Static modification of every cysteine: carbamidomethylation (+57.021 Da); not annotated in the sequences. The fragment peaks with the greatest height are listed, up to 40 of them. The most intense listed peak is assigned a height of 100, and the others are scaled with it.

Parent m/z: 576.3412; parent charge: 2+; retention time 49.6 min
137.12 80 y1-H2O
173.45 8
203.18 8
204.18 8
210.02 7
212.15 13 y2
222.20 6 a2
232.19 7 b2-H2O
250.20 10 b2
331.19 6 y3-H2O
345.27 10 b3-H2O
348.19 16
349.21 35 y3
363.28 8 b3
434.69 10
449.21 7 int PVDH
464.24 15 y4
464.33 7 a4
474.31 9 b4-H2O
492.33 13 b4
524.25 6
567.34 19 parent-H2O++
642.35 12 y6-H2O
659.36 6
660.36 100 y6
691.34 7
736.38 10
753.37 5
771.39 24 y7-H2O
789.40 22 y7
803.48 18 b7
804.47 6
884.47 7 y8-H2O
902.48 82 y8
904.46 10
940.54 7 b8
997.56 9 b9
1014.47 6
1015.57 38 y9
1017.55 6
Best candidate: K(+8.01)LLEPVDHGK(+8.01), probability 99%
Chemical formula: C39[13C]12H86N10[15N]4O15
Precursor mass error: -0.2 ppm
Intensity explained: 82%
Backbone bonds with an ion: 8 of 9
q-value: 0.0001
Protein's organism: Homo sapiens

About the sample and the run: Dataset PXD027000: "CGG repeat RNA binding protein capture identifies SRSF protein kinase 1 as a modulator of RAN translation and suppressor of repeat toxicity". Organism(s): Homo sapiens. Sample details: strain: HEK293T; material: cells; extract: FLAG pull-down of PP7-tagged RNA. For digestion, trypsin was used. Instrument: Orbitrap Fusion; fragmentation: HCD.